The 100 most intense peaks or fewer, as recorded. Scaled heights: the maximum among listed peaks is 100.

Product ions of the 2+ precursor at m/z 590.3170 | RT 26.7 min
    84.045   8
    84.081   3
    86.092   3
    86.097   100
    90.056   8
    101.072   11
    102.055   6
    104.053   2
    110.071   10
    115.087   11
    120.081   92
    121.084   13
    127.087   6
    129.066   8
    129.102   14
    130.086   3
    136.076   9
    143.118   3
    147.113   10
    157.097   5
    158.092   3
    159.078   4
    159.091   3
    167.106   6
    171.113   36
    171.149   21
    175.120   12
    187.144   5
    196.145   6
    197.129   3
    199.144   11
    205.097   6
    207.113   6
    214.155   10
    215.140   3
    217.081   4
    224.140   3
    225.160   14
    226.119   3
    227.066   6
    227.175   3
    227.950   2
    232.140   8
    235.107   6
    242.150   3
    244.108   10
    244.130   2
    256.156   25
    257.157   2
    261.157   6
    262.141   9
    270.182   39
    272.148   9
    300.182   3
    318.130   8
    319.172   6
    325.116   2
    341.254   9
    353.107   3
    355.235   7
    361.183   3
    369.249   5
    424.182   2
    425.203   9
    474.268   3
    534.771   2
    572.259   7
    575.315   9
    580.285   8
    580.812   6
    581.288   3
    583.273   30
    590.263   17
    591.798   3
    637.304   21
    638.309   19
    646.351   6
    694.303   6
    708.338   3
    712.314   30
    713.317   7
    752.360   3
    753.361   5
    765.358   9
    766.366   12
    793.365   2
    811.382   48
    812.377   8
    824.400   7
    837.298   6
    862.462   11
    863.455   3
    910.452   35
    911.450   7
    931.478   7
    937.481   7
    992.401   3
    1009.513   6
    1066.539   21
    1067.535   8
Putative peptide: IGVVVEGTYDK (confidence 0.99)
Molecular formula: C53H86N12O18
Precursor error: +1.0 ppm
Intensity explained: 48%
Bonds covered: 9 of 10
Source protein: Cytochrome c-type biogenesis protein CcmE (ccmE, Q1D7C0)
Position in protein: 106-116
Taxon: Myxococcus xanthus
Neutral mass: 1178.619 Da
Residues whose order the peaks leave open: G7-T8
Explained peaks: y1 147.11, y2 262.14, y3 425.20, y5 583.27, y6 712.31, y7 811.38, y8 910.45, y9 1009.51, y10 1066.54, b2 171.11, b3 270.18, b4 369.25, y1-H2O 129.10, y1-NH3 130.09, y2-H2O 244.13, y6-H2O 694.30, y7-H2O 793.37, a2 143.12, a4 341.25, int. GV 157.10, int. GT 159.08, int. VV-CO 171.15, int. VV 199.14, int. GVVV 355.24, imm. E-H2O 84.05, imm. K-NH3 84.08, imm. L/I 86.10, imm. E 102.06, imm. Y 136.08, y6 isotope 713.32, y8 isotope 911.45, y10 isotope 1067.54

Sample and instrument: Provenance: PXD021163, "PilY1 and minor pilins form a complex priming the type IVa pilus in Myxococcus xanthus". Organism(s): Myxococcus xanthus DK 1622. Conditions of this sample: strain: DK1622 derivative. Enzymatic digestion was performed using trypsin. Instrument | Q Exactive.